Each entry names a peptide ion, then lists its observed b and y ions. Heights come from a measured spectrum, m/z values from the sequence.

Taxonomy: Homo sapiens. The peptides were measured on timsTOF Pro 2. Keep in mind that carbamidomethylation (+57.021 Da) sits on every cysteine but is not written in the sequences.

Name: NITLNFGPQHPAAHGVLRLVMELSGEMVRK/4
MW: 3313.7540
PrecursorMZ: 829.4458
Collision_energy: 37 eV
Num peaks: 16
228.134 47 b_2
329.182 66 b_3
442.266 85 b_4
556.309 81 b_5
590.297 46 y_10^2
703.377 64 b_6
760.399 43 b_7
827.926 91 b_16^2
909.010 58 y_16^2
977.540 41 y_17^2
985.510 36 b_9
1048.577 57 y_19^2
1097.103 100 y_20^2
1179.586 37 y_10
1198.636 36 b_22^2
1361.696 35 b_13

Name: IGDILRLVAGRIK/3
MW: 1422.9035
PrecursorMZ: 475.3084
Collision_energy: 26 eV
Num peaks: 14
440.784 11 b_8^2
456.809 10 y_8^2
473.319 10 y_4
513.351 13 y_9^2
544.357 18 y_5
569.893 15 y_10^2
582.864 11 b_11^2
627.406 17 y_11^2
643.425 8 y_6
655.917 100 y_12^2
668.409 7 b_6
756.509 7 y_7
781.493 11 b_7
880.561 3 b_8

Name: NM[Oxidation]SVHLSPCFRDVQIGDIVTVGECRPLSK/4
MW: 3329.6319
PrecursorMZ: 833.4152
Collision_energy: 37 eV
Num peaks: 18
234.145 64 y_2
349.118 41 b_3
523.277 6 y_9^2
573.800 72 y_10^2
585.245 53 b_5
698.329 20 b_6
760.413 44 y_6
785.361 32 b_7
844.388 100 b_14^2
886.472 50 y_16^2
889.456 51 y_7
946.477 54 y_8
986.954 73 b_17^2
1043.496 53 b_18^2
1045.546 47 y_9
1093.030 57 b_19^2
1143.554 35 b_20^2
1146.594 13 y_10

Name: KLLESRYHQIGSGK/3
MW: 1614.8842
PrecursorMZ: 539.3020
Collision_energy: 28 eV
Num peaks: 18
348.188 18 y_4
355.270 18 b_3
445.230 29 y_8^2
461.272 20 y_5
484.313 24 b_4
514.288 30 b_8^2
566.797 25 y_10^2
578.317 33 b_9^2
589.330 12 y_6
631.318 37 y_11^2
634.859 23 b_10^2
663.370 21 b_11^2
687.860 96 y_12^2
726.389 18 y_7
727.446 14 b_6
735.397 13 b_13^2
744.402 100 y_13^2
1027.568 25 b_8

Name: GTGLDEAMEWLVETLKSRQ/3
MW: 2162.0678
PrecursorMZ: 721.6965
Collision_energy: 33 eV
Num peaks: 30
316.198 15 y_5^2
329.182 15 b_4
366.722 17 y_6^2
390.210 13 y_3
431.243 23 y_7^2
444.209 18 b_5
480.777 10 y_8^2
518.305 17 y_4
537.319 15 y_9^2
573.251 9 b_6
630.359 17 y_10^2
631.389 8 y_5
644.289 6 b_7
694.880 22 y_11^2
732.436 7 y_6
760.401 45 y_12^2
775.329 12 b_8
795.919 41 y_13^2
860.440 52 y_14^2
861.479 29 y_7
904.372 6 b_9
917.954 100 y_15^2
960.547 9 y_8
974.496 24 y_16^2
1003.007 52 y_17^2
1073.631 6 y_9
1090.451 6 b_10
1203.535 9 b_11
1259.711 9 y_10
1302.604 7 b_12

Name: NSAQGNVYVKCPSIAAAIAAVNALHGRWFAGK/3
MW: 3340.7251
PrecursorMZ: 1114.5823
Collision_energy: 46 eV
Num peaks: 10
422.240 74 y_4
572.242 16 b_6
628.836 58 y_11^2
671.311 100 b_7
764.420 31 y_6
821.442 55 y_7
1043.541 70 b_21^2
1142.622 75 y_10
1261.153 54 b_25^2
1355.733 48 y_12